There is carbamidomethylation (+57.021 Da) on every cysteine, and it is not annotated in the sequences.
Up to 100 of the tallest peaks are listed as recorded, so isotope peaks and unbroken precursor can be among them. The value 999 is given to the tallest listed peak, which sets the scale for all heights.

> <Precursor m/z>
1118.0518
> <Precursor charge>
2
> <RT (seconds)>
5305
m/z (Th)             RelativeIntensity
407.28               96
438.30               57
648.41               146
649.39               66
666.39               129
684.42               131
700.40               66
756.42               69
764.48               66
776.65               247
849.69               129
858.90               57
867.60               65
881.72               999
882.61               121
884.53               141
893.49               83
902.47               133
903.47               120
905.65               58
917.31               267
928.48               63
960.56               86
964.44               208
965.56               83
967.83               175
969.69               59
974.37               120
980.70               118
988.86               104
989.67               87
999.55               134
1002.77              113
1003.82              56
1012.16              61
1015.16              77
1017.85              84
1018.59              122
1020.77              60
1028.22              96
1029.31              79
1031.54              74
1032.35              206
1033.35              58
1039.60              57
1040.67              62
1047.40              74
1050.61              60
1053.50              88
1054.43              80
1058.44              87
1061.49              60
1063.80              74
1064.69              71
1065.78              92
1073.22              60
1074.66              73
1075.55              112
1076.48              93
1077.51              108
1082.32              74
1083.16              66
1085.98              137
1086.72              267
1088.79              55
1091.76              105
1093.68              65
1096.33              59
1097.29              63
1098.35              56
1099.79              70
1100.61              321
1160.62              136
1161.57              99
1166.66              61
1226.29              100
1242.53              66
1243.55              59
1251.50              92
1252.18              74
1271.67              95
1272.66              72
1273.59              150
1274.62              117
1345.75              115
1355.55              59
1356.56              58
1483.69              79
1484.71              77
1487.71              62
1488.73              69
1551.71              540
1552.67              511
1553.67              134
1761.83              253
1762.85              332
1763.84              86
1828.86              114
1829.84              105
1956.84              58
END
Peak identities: y3 +KPY 407.28 | y5 +EI 649.39 | y6 +D 764.48 | y7 +E 893.49 | y8 +A 964.44 | y10 +PV 1160.62 | y13 +PM[+15.9949]M[+15.9949] 1551.71 | y13(2+) 776.65 | y15 +PL 1761.83 | y15(2+) 881.72 | y19(2+) 1061.49 | b7 684.42 | b9 +PM[+15.9949] 928.48 | b10 +M[+15.9949] 1075.55 | b12 +PV 1271.67 | b17 1828.86 | b18 +K 1956.84 | b7-H2O 666.39 | y8+i 965.56 | b10+i 1076.48 | y10+i 1161.57 | b12+i 1272.66 | y13+i 1552.67 | y15+i 1762.85 | b17+i 1829.84
Hits:
- LSTTAPLPM[+15.9949]M[+15.9949]PVAEDEIKPY [confident]
Modifications: oxidation on M9 and oxidation on M10; Molecular formula: C99H159N21O33S2; Precursor mass error: +1.8 ppm; Bonds covered: 11 of 19; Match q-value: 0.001; From protein: Collagen alpha-2(IV) chain (COL4A2, P08572); Species: Homo sapiens

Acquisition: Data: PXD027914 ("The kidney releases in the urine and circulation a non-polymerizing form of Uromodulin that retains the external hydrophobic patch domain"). The sample material stems from Homo sapiens. The sample: method: Orbitrap Fusion Lumos, chymotrypsin digest, CID. Proteolytic enzyme: chymotrypsin. Fragmentation = CID. Fragment tolerance: 0.5 m/z.